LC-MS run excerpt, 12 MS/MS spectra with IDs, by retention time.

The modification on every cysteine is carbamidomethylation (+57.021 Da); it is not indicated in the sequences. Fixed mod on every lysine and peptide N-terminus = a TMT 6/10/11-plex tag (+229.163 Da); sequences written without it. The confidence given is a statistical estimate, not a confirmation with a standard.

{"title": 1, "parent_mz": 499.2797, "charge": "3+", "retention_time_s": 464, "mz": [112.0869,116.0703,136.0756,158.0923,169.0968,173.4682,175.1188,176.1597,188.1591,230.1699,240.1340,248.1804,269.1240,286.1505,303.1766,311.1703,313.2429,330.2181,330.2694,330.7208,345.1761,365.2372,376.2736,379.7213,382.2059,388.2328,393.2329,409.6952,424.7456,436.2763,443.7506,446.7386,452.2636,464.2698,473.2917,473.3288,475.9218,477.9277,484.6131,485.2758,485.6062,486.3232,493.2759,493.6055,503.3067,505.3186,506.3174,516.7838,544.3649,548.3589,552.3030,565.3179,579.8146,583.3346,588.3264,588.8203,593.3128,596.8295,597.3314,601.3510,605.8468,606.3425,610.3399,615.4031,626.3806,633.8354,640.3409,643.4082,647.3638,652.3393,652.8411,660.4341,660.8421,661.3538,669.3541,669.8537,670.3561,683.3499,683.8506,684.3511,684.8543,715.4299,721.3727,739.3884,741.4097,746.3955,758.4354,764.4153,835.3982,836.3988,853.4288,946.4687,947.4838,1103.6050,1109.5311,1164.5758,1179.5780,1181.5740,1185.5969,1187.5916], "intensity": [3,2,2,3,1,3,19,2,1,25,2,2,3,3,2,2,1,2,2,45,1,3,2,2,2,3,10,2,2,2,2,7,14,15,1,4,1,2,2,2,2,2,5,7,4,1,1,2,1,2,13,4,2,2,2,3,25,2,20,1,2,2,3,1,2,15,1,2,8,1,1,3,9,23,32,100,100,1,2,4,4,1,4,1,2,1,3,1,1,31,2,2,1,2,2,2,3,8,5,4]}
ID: YAEQDKQR [confident, 99%]
Share of listed intensity explained: 43% | Protein match: Iron-sulfur cluster biogenesis chaperone, mitochondrial (CTHT_0033740, G0S5V3) | Organism: Chaetomium thermophilum | Stretches of unproven order: none
Interpreted peaks:
175.1188 y1 +R
303.1766 y2 +Q
660.4341 y3 +K
330.7208 y3^2
388.2328 y4^2 +D
452.2636 y5^2 +Q
516.7838 y6^2 +E
1103.6050 y7 +A
552.3030 y7^2
393.2329 b1 +Y
464.2698 b2 +A
593.3128 b3 +E
721.3727 b4 +Q
836.3988 b5 +D
597.3314 b6^2 +K
661.3538 b7^2 +Q
158.0923 y1-NH3
286.1505 y2-NH3
643.4082 y3-NH3
758.4354 y4-NH3
379.7213 y4-NH3^2
443.7506 y5-NH3^2
588.3264 b6-H2O^2
588.8203 b6-NH3^2
652.8411 b7-NH3^2
365.2372 a1
436.2763 a2
565.3179 a3
493.2759 parent-H2O^3
493.6055 parent-NH3^3
601.3510 internal-QDK
112.0869 Imm-R-NH3
136.0756 Imm-Y
230.1699 intact tag

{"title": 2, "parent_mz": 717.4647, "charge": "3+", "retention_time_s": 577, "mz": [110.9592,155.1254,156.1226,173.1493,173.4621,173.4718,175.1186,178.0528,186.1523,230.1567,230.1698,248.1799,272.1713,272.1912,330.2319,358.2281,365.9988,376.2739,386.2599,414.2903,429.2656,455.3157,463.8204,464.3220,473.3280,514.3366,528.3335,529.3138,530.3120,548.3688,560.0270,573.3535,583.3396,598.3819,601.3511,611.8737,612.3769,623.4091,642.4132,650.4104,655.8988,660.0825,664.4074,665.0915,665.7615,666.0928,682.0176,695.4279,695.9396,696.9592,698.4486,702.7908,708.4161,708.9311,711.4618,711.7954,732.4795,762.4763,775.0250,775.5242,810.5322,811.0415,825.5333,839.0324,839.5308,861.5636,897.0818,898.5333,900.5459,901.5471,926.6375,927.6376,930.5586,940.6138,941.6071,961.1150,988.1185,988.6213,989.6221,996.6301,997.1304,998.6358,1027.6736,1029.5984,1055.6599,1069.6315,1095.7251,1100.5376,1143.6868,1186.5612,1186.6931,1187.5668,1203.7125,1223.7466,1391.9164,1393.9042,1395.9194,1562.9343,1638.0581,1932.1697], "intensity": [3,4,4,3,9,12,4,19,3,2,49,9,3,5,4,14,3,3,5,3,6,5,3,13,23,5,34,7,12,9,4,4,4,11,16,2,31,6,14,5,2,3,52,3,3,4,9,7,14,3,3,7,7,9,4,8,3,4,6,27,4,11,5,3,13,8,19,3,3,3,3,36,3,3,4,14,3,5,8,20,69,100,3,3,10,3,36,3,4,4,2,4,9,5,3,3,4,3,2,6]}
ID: QATAPKPAPKPK [confident, 99%]
Share of listed intensity explained: 41% | Protein match: RNA polymerase II degradation factor 1 (CTHT_0035110, G0S6P4) | Organism: Chaetomium thermophilum | Stretches of unproven order: P5-K6, P7-A8, P9-K10
Interpreted peaks:
376.2739 y1 +K
473.3280 y2 +P
927.6376 y4 +PK
464.3220 y4^2
1095.7251 y6 +PA
548.3688 y6^2
775.5242 y8^2 +PK
811.0415 y9^2 +A
861.5636 y10^2 +T
897.0818 y11^2 +A
358.2281 b1 +Q
429.2656 b2 +A
530.3120 b3 +T
601.3511 b4 +A
1055.6599 b6 +PK
528.3335 b6^2
1223.7466 b8 +PA
612.3769 b8^2
839.5308 b10^2 +PK
455.3157 y2-H2O
583.3396 b4-H2O
330.2319 a1
573.3535 a4
711.4618 parent-H2O^3
711.7954 parent-NH3^3
623.4091 internal-APKP
230.1698 intact tag

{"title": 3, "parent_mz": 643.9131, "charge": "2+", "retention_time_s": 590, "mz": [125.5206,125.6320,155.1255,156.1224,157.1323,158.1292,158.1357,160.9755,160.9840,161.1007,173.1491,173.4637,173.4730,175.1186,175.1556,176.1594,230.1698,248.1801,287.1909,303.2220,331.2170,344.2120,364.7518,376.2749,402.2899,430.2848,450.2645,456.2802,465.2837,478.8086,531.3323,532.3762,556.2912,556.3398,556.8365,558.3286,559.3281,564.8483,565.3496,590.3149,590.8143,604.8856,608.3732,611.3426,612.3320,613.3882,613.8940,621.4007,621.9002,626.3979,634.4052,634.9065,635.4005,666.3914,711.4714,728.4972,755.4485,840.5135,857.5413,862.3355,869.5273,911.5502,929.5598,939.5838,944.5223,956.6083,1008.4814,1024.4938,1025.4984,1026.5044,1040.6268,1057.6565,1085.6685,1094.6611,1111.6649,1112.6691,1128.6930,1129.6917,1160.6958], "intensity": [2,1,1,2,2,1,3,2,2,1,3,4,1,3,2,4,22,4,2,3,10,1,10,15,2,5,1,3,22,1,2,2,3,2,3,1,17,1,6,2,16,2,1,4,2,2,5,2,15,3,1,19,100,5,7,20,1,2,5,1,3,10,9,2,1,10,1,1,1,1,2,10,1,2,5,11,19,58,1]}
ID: TVEPVRK [fairly confident, 95%]
Share of listed intensity explained: 50% | Protein match: Iron-sulfur cluster biogenesis chaperone, mitochondrial (CTHT_0033740, G0S5V3) | Organism: Chaetomium thermophilum | Stretches of unproven order: P4-V5
Interpreted peaks:
376.2749 y1 +K
532.3762 y2 +R
728.4972 y4 +PV
364.7518 y4^2
857.5413 y5 +E
956.6083 y6 +V
478.8086 y6^2
331.2170 b1 +T
430.2848 b2 +V
559.3281 b3 +E
755.4485 b5 +PV
911.5502 b6 +R
456.2802 b6^2
711.4714 y4-NH3
840.5135 y5-NH3
939.5838 y6-NH3
303.2220 a1
402.2899 a2
531.3323 a3
634.9065 parent-H2O^2
635.4005 parent-NH3^2
230.1698 intact tag

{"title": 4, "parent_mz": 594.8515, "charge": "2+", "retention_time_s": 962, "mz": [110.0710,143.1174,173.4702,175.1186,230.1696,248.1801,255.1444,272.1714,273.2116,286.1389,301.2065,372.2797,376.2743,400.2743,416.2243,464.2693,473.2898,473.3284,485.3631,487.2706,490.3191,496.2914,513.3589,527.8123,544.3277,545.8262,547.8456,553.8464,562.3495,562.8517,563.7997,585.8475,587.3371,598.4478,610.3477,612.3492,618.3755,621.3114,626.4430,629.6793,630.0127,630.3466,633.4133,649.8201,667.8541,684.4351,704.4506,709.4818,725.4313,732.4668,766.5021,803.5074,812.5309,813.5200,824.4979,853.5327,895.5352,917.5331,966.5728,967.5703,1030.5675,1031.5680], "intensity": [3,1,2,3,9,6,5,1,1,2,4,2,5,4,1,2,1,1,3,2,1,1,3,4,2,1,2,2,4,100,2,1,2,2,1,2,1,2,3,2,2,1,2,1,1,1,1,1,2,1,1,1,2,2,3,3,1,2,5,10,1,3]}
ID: AVILM[Oxidation]GSPR [fairly confident, 90%]
Share of listed intensity explained: 64% | Protein match: Putative cellulose binding protein (CTHT_0050130, G0SBF9) | Organism: Chaetomium thermophilum | Stretches of unproven order: G6-S7
Interpreted peaks:
175.1186 y1 +R
272.1714 y2 +P
416.2243 y4 +GS
301.2065 b1 +A
400.2743 b2 +V
513.3589 b3 +I
626.4430 b4 +L
917.5331 b7 +M[Oxidation]GS
255.1444 y2-NH3
612.3492 y6-CH4SO
725.4313 y7-CH4SO
824.4979 y8-CH4SO
709.4818 b5-CH4SO
766.5021 b6-CH4SO
853.5327 b7-CH4SO
273.2116 a1
372.2797 a2
485.3631 a3
598.4478 a4
562.8517 parent-CH4SO^2
585.8475 parent-H2O^2
230.1696 intact tag

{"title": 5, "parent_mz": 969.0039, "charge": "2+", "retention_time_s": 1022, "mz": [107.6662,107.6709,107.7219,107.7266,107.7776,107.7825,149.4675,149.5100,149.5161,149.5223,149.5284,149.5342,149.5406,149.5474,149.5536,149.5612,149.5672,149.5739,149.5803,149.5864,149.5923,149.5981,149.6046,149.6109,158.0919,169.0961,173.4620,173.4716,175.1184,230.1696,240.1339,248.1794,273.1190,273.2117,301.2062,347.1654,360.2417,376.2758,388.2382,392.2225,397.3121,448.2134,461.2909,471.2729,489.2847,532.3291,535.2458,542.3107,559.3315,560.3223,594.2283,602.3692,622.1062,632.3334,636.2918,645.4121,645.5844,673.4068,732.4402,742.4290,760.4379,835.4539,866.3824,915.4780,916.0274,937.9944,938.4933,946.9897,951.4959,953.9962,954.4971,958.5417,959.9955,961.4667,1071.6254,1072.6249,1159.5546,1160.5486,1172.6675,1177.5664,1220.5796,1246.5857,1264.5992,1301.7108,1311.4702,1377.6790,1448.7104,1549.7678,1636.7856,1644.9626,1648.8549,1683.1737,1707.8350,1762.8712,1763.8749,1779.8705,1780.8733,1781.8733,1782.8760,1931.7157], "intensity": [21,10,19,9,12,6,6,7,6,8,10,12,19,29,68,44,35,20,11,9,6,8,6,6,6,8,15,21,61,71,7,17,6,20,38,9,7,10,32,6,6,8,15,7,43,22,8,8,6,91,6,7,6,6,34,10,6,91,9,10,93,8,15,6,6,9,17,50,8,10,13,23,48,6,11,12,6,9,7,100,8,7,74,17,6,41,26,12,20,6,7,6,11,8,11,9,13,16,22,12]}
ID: ASTALSPTLTETSTGDR [confident, 99%]
Share of listed intensity explained: 60% | Protein match: RBR-type E3 ubiquitin transferase (CTHT_0008040, G0RZY2) | Organism: Chaetomium thermophilum | Stretches of unproven order: P7-T8, G15-D16
Interpreted peaks:
175.1184 y1 +R
347.1654 y3 +GD
448.2134 y4 +T
535.2458 y5 +S
636.2918 y6 +T
866.3824 y8 +TE
1177.5664 y11 +PTL
1264.5992 y12 +S
1377.6790 y13 +L
1448.7104 y14 +A
1549.7678 y15 +T
1636.7856 y16 +S
301.2062 b1 +A
388.2382 b2 +S
489.2847 b3 +T
560.3223 b4 +A
673.4068 b5 +L
760.4379 b6 +S
958.5417 b8 +PT
1071.6254 b9 +L
1172.6675 b10 +T
1301.7108 b11 +E
1762.8712 b16
158.0919 y1-NH3
273.1190 y2-NH3
1159.5546 y11-H2O
1160.5486 y11-NH3
1246.5857 y12-H2O
471.2729 b3-H2O
542.3107 b4-H2O
742.4290 b6-H2O
273.2117 a1
360.2417 a2
461.2909 a3
532.3291 a4
645.4121 a5
732.4402 a6
959.9955 parent-H2O^2
230.1696 intact tag
1072.6249 b9 iso1
1763.8749 b16 iso1

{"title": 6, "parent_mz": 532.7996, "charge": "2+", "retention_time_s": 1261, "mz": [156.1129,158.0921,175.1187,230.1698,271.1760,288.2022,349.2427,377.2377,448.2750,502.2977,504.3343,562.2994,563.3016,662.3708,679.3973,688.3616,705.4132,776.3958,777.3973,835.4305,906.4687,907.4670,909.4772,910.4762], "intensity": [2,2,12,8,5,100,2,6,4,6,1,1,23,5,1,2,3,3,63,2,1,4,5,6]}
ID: FADVDIR [confident, 99%]
Share of listed intensity explained: 89% | Protein match: 40S ribosomal protein S16-like protein (CTHT_0054540, G0SBR7) | Organism: Chaetomium thermophilum | Stretches of unproven order: none
Interpreted peaks:
175.1187 y1 +R
288.2022 y2 +I
502.2977 y4 +VD
688.3616 y6 +AD
377.2377 b1 +F
448.2750 b2 +A
563.3016 b3 +D
662.3708 b4 +V
777.3973 b5 +D
158.0921 y1-NH3
271.1760 y2-NH3
349.2427 a1
230.1698 intact tag

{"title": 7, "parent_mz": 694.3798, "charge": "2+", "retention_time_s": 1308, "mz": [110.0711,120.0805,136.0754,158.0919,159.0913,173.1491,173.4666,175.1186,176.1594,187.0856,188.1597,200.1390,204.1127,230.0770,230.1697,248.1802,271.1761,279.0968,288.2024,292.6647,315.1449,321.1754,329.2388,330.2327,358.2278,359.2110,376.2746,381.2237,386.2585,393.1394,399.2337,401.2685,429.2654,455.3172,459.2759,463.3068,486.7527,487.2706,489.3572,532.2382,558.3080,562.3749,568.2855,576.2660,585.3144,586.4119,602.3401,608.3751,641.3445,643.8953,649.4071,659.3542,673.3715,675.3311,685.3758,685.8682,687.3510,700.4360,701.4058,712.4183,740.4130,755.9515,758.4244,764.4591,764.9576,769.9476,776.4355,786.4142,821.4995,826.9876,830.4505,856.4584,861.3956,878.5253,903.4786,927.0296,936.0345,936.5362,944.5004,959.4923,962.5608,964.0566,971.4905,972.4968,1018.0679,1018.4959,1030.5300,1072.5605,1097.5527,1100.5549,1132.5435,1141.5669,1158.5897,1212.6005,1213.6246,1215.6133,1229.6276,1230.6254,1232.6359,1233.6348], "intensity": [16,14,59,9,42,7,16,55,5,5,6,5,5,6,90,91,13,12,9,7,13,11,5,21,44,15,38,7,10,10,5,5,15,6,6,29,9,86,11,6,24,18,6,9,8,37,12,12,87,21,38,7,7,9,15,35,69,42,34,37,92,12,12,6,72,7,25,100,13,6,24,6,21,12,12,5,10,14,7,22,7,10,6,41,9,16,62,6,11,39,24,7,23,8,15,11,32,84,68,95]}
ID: QAEEVWQIR [confident, 99%]
Share of listed intensity explained: 34% | Protein match: CTLH domain-containing protein (CTHT_0061820, G0SFF1) | Organism: Chaetomium thermophilum | Stretches of unproven order: none
Interpreted peaks:
175.1186 y1 +R
288.2024 y2 +I
602.3401 y4 +WQ
701.4058 y5 +V
830.4505 y6 +E
959.4923 y7 +E
1030.5300 y8 +A
358.2278 b1 +Q
429.2654 b2 +A
558.3080 b3 +E
687.3510 b4 +E
786.4142 b5 +V
972.4968 b6 +W
1100.5549 b7 +Q
158.0919 y1-NH3
271.1761 y2-NH3
399.2337 y3-NH3
585.3144 y4-NH3
330.2327 a1
401.2685 a2
659.3542 a4
758.4244 a5
944.5004 a6
1072.5605 a7
685.3758 parent-H2O^2
685.8682 parent-NH3^2
159.0913 Imm-W
230.1697 intact tag

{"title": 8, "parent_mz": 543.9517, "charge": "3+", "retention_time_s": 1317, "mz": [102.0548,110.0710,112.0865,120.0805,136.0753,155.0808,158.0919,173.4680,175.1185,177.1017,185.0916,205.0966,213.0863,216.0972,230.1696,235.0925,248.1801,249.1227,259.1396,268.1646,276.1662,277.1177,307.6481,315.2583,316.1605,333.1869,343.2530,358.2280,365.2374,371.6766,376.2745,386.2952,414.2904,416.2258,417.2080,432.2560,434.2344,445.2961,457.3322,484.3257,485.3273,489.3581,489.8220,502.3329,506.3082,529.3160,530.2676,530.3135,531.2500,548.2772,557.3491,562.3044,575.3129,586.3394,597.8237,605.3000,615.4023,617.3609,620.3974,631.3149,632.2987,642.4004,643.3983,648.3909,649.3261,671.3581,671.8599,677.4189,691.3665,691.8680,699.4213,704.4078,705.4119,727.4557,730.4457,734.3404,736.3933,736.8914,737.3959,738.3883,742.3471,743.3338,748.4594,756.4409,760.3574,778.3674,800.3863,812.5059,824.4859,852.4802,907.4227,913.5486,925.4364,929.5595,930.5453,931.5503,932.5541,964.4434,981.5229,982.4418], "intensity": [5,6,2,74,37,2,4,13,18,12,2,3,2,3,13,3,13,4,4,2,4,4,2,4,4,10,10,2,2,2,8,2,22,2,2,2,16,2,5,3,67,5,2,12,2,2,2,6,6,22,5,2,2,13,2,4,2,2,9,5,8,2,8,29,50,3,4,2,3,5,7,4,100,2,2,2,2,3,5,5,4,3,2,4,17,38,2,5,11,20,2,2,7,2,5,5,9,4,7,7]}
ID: LAAYGFETNTGTR [confident, 99%]
Share of listed intensity explained: 74% | Protein match: Trafficking protein particle complex subunit 2-like protein (CTHT_0045180, G0S9B0) | Organism: Chaetomium thermophilum | Stretches of unproven order: none
Interpreted peaks:
175.1185 y1 +R
276.1662 y2 +T
333.1869 y3 +G
434.2344 y4 +T
548.2772 y5 +N
649.3261 y6 +T
778.3674 y7 +E
925.4364 y8 +F
343.2530 b1 +L
414.2904 b2 +A
485.3273 b3 +A
648.3909 b4 +Y
705.4119 b5 +G
852.4802 b6 +F
981.5229 b7 +E
158.0919 y1-NH3
259.1396 y2-NH3
316.1605 y3-NH3
416.2258 y4-H2O
417.2080 y4-NH3
530.2676 y5-H2O
531.2500 y5-NH3
631.3149 y6-H2O
632.2987 y6-NH3
760.3574 y7-H2O
907.4227 y8-H2O
964.4434 y9-H2O
315.2583 a1
386.2952 a2
457.3322 a3
620.3974 a4
677.4189 a5
824.4859 a6
177.1017 internal-GF-CO
205.0966 internal-GF
216.0972 internal-TN
249.1227 internal-FE-CO
277.1177 internal-FE
102.0548 Imm-E
112.0865 Imm-R-NH3
120.0805 Imm-F
136.0753 Imm-Y
230.1696 intact tag

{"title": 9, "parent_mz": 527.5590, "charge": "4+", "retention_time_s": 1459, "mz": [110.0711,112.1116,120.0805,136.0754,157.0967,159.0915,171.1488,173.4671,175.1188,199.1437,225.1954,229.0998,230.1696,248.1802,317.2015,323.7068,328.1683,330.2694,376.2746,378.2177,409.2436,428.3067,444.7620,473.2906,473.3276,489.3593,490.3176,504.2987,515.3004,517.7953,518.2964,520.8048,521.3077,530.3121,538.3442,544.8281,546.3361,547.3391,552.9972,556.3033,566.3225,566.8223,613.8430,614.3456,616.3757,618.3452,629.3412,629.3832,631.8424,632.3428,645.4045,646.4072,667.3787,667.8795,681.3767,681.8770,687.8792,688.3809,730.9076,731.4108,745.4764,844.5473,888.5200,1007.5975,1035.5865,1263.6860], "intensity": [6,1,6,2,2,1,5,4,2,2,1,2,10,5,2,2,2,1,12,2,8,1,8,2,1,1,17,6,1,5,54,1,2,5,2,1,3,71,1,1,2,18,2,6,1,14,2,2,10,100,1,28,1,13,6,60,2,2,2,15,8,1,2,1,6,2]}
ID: DKDAFPMVVVGNK [confident, 99%]
Share of listed intensity explained: 80% | Protein match: Ras-like protein (CTHT_0039070, G0S3W0) | Organism: Chaetomium thermophilum | Stretches of unproven order: D1-D3
Interpreted peaks:
376.2746 y1 +K
490.3176 y2 +N
547.3391 y3 +G
646.4072 y4 +V
323.7068 y4^2
745.4764 y5 +V
844.5473 y6 +V
409.2436 b3^2 +DKD
888.5200 b4 +A
444.7620 b4^2
1035.5865 b5 +F
518.2964 b5^2
566.8223 b6^2 +P
1263.6860 b7 +M
632.3428 b7^2
681.8770 b8^2 +V
731.4108 b9^2 +V
473.2906 y2-NH3
530.3121 y3-NH3
629.3832 y4-NH3
317.2015 a1
1007.5975 a5
157.0967 internal-VG
171.1488 internal-VV-CO
199.1437 internal-VV
229.0998 internal-PM
328.1683 internal-PMV
120.0805 Imm-F
230.1696 intact tag

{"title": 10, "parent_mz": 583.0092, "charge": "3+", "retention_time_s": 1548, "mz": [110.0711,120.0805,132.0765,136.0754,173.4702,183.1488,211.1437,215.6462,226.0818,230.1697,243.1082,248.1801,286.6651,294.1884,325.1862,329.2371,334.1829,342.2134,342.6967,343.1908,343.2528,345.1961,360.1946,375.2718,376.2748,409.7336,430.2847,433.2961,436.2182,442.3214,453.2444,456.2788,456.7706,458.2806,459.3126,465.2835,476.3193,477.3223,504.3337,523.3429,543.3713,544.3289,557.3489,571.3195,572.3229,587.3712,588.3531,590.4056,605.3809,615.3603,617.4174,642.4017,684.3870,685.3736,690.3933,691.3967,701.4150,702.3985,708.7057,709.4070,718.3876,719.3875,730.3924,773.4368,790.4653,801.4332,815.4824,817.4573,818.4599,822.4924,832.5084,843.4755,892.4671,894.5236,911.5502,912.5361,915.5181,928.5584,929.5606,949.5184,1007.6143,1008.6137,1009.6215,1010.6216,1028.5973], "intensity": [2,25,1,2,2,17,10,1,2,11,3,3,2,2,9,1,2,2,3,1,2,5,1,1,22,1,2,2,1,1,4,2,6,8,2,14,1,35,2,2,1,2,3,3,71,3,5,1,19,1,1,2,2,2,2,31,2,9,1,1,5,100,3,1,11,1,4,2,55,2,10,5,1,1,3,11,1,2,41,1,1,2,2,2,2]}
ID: DINFVPLNQTK [confident, 99%]
Share of listed intensity explained: 86% | Protein match: phenylalanine--tRNA ligase (CTHT_0024970, G0S5P2) | Organism: Chaetomium thermophilum | Stretches of unproven order: none
Interpreted peaks:
376.2748 y1 +K
477.3223 y2 +T
605.3809 y3 +Q
832.5084 y5 +LN
929.5606 y6 +P
465.2835 y6^2
588.3531 y8^2 +FV
345.1961 b1 +D
458.2806 b2 +I
572.3229 b3 +N
719.3875 b4 +F
818.4599 b5 +V
915.5181 b6 +P
1028.5973 b7 +L
459.3126 y2-H2O
587.3712 y3-H2O
294.1884 y3-H2O^2
701.4150 y4-H2O
702.3985 y4-NH3
815.4824 y5-NH3
911.5502 y6-H2O
912.5361 y6-NH3
456.2788 y6-H2O^2
456.7706 y6-NH3^2
1010.6216 y7-H2O
801.4332 b5-NH3
430.2847 a2
544.3289 a3
691.3967 a4
790.4653 a5
183.1488 internal-PL-CO
211.1437 internal-PL
243.1082 internal-NQ
325.1862 internal-PLN
453.2444 internal-PLNQ
120.0805 Imm-F
230.1697 intact tag

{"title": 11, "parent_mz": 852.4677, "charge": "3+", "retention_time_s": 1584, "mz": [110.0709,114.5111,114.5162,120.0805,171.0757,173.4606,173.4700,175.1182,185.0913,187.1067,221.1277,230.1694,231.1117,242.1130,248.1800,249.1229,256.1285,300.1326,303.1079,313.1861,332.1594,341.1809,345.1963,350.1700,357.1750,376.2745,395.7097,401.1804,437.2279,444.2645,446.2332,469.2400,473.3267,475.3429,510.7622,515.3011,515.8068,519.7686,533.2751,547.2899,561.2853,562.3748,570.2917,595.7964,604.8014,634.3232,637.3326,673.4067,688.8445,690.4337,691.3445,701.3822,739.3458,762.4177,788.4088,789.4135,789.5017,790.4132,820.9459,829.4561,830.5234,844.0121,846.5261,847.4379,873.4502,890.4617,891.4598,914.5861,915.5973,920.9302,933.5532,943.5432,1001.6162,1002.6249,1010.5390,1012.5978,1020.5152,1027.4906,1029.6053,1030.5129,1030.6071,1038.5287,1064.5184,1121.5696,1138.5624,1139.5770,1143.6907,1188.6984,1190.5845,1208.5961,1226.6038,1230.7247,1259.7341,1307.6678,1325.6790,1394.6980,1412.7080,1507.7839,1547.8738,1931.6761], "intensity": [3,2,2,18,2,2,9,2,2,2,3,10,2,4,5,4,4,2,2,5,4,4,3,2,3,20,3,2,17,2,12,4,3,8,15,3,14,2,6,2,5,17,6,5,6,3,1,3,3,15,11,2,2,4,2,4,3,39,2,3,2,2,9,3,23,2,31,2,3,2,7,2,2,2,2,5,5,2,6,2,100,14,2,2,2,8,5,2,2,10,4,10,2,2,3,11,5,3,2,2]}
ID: STDTGVTFTSVSLPSGVQSVK [confident, 99%]
Share of listed intensity explained: 71% | Protein match: CBM1 domain-containing protein (CTHT_0040730, G0SA22) | Organism: Chaetomium thermophilum | Stretches of unproven order: S1-D3
Interpreted peaks:
376.2745 y1 +K
475.3429 y2 +V
562.3748 y3 +S
690.4337 y4 +Q
789.5017 y5 +V
846.5261 y6 +G
933.5532 y7 +S
1030.6071 y8 +P
515.8068 y8^2
1143.6907 y9 +L
1230.7247 y10 +S
533.2751 b3 +STD
634.3232 b4 +T
691.3445 b5 +G
790.4132 b6 +V
891.4598 b7 +T
1038.5287 b8 +F
1139.5770 b9 +T
1226.6038 b10 +S
1325.6790 b11 +V
1412.7080 b12 +S
673.4067 y4-NH3
1012.5978 y8-H2O
873.4502 b7-H2O
1020.5152 b8-H2O
1121.5696 b9-H2O
1208.5961 b10-H2O
1307.6678 b11-H2O
1394.6980 b12-H2O
1507.7839 b13-H2O
762.4177 a6
1010.5390 a8
185.0913 internal-PS
187.1067 internal-SV
221.1277 internal-TF-CO
231.1117 internal-TF-H2O
242.1130 internal-PSG
249.1229 internal-TF
332.1594 internal-TFT-H2O
341.1809 internal-PSGV
350.1700 internal-TFT
469.2400 internal-PSGVQ
120.0805 Imm-F
230.1694 intact tag
Another precursor seems to contribute: DVAWSPTVLQK (2+, m/z 851.50): b2 444.2645, b3 515.3011, b4 701.3822, b5 788.4088, y6 914.5861, y7 1001.6162

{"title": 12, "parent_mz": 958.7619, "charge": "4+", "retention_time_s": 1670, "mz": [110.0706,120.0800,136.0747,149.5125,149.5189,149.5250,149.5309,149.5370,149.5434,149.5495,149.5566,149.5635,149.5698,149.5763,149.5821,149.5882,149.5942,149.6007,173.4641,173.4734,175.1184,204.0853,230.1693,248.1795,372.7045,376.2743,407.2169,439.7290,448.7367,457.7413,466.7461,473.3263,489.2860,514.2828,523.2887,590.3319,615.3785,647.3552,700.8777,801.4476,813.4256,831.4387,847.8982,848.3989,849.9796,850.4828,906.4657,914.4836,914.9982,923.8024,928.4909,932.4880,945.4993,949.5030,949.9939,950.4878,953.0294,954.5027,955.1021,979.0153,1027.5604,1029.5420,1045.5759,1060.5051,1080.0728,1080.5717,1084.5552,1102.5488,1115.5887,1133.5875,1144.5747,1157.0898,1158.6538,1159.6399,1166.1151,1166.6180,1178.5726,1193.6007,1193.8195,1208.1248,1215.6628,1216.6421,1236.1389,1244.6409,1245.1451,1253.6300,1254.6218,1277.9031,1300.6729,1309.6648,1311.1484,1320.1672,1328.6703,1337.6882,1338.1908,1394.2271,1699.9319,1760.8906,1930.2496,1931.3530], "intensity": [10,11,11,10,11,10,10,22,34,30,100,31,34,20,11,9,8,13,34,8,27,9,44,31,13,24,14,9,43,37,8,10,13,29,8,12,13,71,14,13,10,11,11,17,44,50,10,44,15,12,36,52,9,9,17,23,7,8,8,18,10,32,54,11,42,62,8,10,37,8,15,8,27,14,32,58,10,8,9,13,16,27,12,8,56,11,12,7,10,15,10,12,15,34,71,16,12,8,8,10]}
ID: TASTGPSTLLGQGTTATTEEPTKNDLGEVLLDR [confident, 99%]
Share of listed intensity explained: 50% | Protein match: DMAP1-binding domain-containing protein (CTHT_0022200, G0S415) | Organism: Chaetomium thermophilum | Stretches of unproven order: T1-S3, P6-S7, P21-N24, D25-L26, G27-E28, V29-D32
Interpreted peaks:
175.1184 y1 +R
615.3785 y5
801.4476 y7 +GE
1029.5420 y9 +DL
849.9796 y13^2
979.0153 y15^2 +EE
1080.0728 y17^2 +TT
1115.5887 y18^2 +A
1166.1151 y19^2 +T
1216.6421 y20^2 +T
1245.1451 y21^2 +G
1337.6882 y23^2 +GQ
1394.2271 y24^2 +L
489.2860 b3 +TAS
590.3319 b4 +T
647.3552 b5 +G
831.4387 b7 +PS
932.4880 b8 +T
1045.5759 b9 +L
1158.6538 b10 +L
1215.6628 b11 +G
1208.1248 y20-NH3^2
1236.1389 y21-H2O^2
1300.6729 y22-NH3^2
1328.6703 y23-H2O^2
813.4256 b7-H2O
914.4836 b8-H2O
1027.5604 b9-H2O
954.5027 parent-NH3^4
230.1693 intact tag
850.4828 y13^2 iso1
1080.5717 y17^2 iso1
1166.6180 y19^2 iso1
1338.1908 y23^2 iso1

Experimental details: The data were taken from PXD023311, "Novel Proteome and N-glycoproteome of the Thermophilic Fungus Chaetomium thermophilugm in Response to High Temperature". Organism: Thermochaetoides thermophila. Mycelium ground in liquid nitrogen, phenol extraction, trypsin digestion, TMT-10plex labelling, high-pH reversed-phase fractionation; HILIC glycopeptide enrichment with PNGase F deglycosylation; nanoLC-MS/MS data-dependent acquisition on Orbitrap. Sample conditions: strain: CGMCC 3.17990; material: mycelium; medium: CCM medium; time: 3 days growth; temperature: 30, 50 and 55 °C mixed in one TMT set; fraction: 13. Protein cleavage by trypsin. How were the spectra acquired? On Q Exactive Plus, using HCD.